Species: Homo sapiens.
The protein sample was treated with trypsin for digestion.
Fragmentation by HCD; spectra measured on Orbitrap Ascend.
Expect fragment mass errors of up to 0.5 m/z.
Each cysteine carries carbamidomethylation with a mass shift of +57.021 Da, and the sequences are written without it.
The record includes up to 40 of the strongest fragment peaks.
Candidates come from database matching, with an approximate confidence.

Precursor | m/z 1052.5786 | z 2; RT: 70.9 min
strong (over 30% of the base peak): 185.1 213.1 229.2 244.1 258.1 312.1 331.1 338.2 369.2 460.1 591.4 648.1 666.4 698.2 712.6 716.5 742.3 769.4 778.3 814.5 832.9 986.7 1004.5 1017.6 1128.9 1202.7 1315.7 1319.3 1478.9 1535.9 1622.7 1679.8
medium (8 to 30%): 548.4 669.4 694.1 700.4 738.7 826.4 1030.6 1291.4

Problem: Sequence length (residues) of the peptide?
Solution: The peptide has 19 residues.

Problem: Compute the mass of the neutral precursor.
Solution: 2103.143 Da, obtained as 2 × (m/z − 1.00728).

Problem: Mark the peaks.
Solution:
548.4	y(4)
986.7	y(8)
1202.7	y(10) +SE
1315.7	y(11) +I
1478.9	y(12) +Y
1535.9	y(13) +G
1622.7	y(14) +S
1679.8	y(15) +G
213.1	b(2) +VL
312.1	b(3) +V
185.1	y(1) or a(2)

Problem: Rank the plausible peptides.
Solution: VLVLGSGYISEPVLEYLSR[Label:13C(6)15N(4)] (99%)